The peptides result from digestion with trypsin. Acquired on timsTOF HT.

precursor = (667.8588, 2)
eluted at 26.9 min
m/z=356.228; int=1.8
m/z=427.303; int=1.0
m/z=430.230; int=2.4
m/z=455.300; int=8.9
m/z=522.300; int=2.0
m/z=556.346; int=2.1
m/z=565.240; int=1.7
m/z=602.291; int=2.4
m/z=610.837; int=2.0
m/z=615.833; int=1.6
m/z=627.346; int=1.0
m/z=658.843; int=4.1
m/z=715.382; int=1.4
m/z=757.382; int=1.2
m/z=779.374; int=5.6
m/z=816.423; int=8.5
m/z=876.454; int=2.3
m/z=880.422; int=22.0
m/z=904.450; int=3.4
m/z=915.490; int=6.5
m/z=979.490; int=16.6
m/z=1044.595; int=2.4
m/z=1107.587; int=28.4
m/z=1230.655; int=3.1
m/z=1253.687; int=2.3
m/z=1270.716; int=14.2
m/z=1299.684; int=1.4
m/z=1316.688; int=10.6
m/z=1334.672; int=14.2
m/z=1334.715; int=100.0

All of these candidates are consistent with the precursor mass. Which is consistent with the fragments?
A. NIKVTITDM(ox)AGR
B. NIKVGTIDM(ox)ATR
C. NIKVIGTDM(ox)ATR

A fits best.

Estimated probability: 99%
Peak assignments: y5 at 565.240, y7 at 779.374, y8 at 880.422, y9 at 979.490, y10 at 1107.587, y11++ at 610.837, b3 at 356.228, b4 at 455.300, b5 at 556.346, y6-CH4SO at 602.291, y8-CH4SO at 816.423, y9-CH4SO at 915.490, a4 at 427.303, p at 1334.715